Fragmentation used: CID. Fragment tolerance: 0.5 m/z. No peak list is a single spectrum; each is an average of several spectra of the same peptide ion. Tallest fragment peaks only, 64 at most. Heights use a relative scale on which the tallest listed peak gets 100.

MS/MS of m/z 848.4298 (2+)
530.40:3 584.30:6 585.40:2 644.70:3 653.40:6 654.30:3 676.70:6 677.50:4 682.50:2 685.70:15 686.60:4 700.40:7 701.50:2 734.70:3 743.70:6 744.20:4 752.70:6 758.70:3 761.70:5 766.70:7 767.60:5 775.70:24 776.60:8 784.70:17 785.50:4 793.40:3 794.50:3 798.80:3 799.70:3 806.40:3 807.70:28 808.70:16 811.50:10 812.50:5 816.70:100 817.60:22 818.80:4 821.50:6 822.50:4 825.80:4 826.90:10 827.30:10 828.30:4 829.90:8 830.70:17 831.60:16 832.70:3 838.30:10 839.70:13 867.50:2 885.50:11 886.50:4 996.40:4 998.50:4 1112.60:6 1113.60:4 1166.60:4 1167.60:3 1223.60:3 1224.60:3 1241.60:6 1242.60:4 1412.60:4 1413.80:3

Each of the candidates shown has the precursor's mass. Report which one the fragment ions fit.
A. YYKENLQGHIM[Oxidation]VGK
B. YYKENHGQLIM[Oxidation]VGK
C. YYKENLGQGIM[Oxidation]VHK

It's C: YYKENLGQGIM[Oxidation]VHK.

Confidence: very high, 99%
What each peak is:
- y4, 530.40
- b4, 584.30
- b4 isotope, 585.40
- y12²⁺, 685.70
- y6, 700.40
- y6 isotope, 701.50
- b13²⁺, 775.70
- b6-H2O, 793.40
- b6, 811.50
- b6 isotope, 812.50
- p-H2O²⁺, 839.70
- y8-H2O, 867.50
- y8, 885.50
- y8 isotope, 886.50
- y9, 998.50
- y10, 1112.60
- y10 isotope, 1113.60
- b10, 1166.60
- b10 isotope, 1167.60
- y11-H2O, 1223.60
- y11, 1241.60
- y11 isotope, 1242.60